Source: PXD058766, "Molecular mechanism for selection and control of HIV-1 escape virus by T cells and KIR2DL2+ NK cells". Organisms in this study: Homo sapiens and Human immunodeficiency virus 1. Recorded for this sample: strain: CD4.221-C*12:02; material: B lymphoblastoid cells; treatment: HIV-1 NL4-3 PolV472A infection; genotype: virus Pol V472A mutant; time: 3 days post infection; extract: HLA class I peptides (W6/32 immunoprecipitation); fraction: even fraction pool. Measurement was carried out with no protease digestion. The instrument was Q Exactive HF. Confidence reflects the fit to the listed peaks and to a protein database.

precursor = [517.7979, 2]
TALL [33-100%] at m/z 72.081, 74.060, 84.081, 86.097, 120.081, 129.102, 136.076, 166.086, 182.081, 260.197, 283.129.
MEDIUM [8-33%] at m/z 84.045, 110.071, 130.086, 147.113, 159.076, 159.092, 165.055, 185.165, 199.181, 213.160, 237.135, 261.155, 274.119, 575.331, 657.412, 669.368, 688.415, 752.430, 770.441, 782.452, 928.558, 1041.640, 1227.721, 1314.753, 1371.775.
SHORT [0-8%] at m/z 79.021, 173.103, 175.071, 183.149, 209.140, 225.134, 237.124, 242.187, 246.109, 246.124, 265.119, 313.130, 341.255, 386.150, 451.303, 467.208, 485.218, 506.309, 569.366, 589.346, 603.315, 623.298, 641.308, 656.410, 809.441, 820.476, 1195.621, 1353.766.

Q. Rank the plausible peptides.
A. KIVLDNSVF, 0.99

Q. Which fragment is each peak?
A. 86.097 is imm(L/I) | 72.081 is imm(V) | 120.081 is imm(F) | 166.086 is y1 | 84.081 is imm(K-NH3) | 752.430 is b7-H2O | 770.441 is b7 | 242.187 is b2 | 341.255 is b3 | 569.366 is b5

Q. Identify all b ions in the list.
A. b2, b3, b5 and b7.

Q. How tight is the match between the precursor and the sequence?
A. Error +0.4 ppm vs. calculated m/z 517.7977.

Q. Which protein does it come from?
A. Clathrin heavy chain 2 (CLTCL1, P53675, Homo sapiens), residues 1010 to 1018; number of other genes with the same peptide: 1.

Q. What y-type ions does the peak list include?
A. y1.